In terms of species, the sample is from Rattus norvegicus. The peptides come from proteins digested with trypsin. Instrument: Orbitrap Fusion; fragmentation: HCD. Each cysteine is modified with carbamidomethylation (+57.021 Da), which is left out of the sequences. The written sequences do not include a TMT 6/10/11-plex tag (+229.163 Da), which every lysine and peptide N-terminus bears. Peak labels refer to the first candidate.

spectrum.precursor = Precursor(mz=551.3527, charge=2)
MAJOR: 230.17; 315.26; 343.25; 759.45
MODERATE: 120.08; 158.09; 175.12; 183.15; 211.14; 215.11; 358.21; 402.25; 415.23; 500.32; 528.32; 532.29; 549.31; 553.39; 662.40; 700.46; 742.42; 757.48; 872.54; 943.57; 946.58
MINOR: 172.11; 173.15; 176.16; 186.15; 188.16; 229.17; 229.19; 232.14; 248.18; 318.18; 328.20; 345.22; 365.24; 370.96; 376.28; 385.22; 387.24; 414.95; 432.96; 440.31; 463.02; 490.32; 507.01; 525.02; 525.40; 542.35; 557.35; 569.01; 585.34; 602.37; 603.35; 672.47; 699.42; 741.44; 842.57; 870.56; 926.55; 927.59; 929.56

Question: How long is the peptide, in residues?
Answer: Peptide length = 8 residues.

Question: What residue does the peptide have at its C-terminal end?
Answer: Arginine, written R.

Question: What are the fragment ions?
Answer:
ion	m/z
y1	175.12
y2	232.14
y3	345.22
y4	402.25
y5	549.31
y6	662.40
y7	759.45
b1	343.25
b2	440.31
b3	553.39
b4	700.46
b5	757.48
b6	870.56
b7	927.59
y1-17	158.09
y2-17	215.11
y3-17	328.20
y4-17	385.22
y5-17	532.29
y7-17	742.42
a1	315.26
a3	525.40
a4	672.47
a6	842.57
precursor-18(2+)	542.35
PL-28 internal	183.15
PL internal	211.14
LFG internal	318.18
PLF internal	358.21
PLFG internal	415.23
PLFGL internal	528.32
PLFGLG internal	585.34
Imm-F	120.08
intact tag	230.17

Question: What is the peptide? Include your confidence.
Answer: LPLFGLGR
Reliability: firm, 99%